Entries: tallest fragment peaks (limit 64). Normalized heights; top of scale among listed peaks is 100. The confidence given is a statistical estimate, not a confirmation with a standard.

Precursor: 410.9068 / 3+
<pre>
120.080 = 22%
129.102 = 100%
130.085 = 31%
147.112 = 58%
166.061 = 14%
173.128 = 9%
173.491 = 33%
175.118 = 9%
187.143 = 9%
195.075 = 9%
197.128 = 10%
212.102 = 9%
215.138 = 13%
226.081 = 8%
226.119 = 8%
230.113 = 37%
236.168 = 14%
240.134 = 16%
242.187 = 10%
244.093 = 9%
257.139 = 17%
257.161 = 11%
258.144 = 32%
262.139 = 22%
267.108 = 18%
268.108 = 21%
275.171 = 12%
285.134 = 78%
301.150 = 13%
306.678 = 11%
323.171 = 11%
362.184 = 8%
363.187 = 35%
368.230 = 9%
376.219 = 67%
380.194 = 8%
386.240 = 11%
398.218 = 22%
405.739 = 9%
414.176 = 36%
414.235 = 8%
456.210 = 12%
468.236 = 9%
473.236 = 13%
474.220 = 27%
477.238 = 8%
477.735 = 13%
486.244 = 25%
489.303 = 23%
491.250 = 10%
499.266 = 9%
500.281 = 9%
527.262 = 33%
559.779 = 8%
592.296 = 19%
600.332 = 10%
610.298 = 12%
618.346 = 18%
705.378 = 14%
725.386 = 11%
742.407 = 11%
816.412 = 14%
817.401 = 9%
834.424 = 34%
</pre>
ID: LKGSINELTQK - secure
PTMs: none
Formula: C53H95N15O18
Intensity explained: 34%
Cleavages seen: 7 of 10
Observed mass: 1229.699 Da
Interpreted peaks:
147.112: y_1
275.171: y_2
376.219: y_3
489.303: y_4
618.346: y_5
242.187: b_2
386.240: b_4
742.407: b_7
129.102: y_1-18
130.085: y_1-17
257.161: y_2-18
258.144: y_2-17
600.332: y_5-18
414.235: y_7-18(2+)
368.230: b_4-18
725.386: b_7-17

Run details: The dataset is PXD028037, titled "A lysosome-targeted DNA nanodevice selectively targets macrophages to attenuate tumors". Sample species: Mus musculus. The study asks why tumor-associated macrophages cross-present antigens poorly, linking this to hyperactive lysosomal cysteine protease activity, and tests a lysosome-targeted DNA nanodevice (E64-DNA) that inhibits these proteases in mouse tumor models. Proteomics compared whole-cell lysates of M1 and M2 bone marrow-derived macrophages and sorted M1-like and M2-like tumor-associated macrophages. The peptides result from digestion with trypsin. Fragmentation was carried out by HCD, with Orbitrap Fusion Lumos as the instrument.